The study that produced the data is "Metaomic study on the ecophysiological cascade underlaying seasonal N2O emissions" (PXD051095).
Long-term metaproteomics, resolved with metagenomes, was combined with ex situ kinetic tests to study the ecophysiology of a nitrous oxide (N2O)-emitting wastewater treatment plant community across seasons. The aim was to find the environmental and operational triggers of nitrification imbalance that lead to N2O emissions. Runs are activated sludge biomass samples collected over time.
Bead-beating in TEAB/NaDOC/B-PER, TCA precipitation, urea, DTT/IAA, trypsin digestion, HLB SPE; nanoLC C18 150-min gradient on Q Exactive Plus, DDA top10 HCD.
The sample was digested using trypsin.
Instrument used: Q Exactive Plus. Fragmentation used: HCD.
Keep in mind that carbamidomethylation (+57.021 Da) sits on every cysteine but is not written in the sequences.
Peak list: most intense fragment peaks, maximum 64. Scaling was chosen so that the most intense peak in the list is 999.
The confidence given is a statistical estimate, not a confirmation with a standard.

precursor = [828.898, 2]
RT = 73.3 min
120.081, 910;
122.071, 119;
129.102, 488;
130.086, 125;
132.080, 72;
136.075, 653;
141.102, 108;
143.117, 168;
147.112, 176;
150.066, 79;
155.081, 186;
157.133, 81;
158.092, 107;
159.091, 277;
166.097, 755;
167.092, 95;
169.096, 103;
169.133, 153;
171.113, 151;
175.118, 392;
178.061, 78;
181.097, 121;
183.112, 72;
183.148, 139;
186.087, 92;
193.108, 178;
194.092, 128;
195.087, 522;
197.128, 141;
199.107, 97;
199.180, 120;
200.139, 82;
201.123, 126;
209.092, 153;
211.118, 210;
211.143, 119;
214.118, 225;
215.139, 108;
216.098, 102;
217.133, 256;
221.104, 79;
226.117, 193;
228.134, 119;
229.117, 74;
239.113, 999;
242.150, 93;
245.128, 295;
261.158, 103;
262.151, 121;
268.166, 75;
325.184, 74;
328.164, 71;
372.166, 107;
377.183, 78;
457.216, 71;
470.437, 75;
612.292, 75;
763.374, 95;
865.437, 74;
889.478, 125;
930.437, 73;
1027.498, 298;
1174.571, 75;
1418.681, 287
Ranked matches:
1. HTPFFPGYRPQFY (fair)
Annotated peaks:
120.081, 910 "Imm-F";
122.071, 119 "n/a";
129.102, 488 "n/a";
130.086, 125 "n/a";
132.080, 72 "n/a";
136.075, 653 "Imm-Y";
141.102, 108 "n/a";
143.117, 168 "n/a";
147.112, 176 "n/a";
150.066, 79 "n/a";
155.081, 186 "n/a";
157.133, 81 "n/a";
158.092, 107 "n/a";
159.091, 277 "n/a";
166.097, 755 "n/a";
167.092, 95 "n/a";
169.096, 103 "n/a";
169.133, 153 "n/a";
171.113, 151 "n/a";
175.118, 392 "n/a";
178.061, 78 "n/a";
181.097, 121 "n/a";
183.112, 72 "n/a";
183.148, 139 "n/a";
186.087, 92 "n/a";
193.108, 178 "n/a";
194.092, 128 "n/a";
195.087, 522 "n/a";
197.128, 141 "n/a";
199.107, 97 "n/a";
199.180, 120 "n/a";
200.139, 82 "n/a";
201.123, 126 "n/a";
209.092, 153 "n/a";
211.118, 210 "a2+";
211.143, 119 "n/a";
214.118, 225 "n/a";
215.139, 108 "n/a";
216.098, 102 "n/a";
217.133, 256 "n/a";
221.104, 79 "b2-H2O+";
226.117, 193 "n/a";
228.134, 119 "n/a";
229.117, 74 "n/a";
239.113, 999 "b2+";
242.150, 93 "n/a";
245.128, 295 "n/a";
261.158, 103 "n/a";
262.151, 121 "n/a";
268.166, 75 "n/a";
325.184, 74 "n/a";
328.164, 71 "n/a";
372.166, 107 "n/a";
377.183, 78 "n/a";
457.216, 71 "y3+";
470.437, 75 "n/a";
612.292, 75 "b5-H2O+";
763.374, 95 "n/a";
865.437, 74 "n/a";
889.478, 125 "n/a";
930.437, 73 "y7+";
1027.498, 298 "y8+";
1174.571, 75 "y9+";
1418.681, 287 "y11+"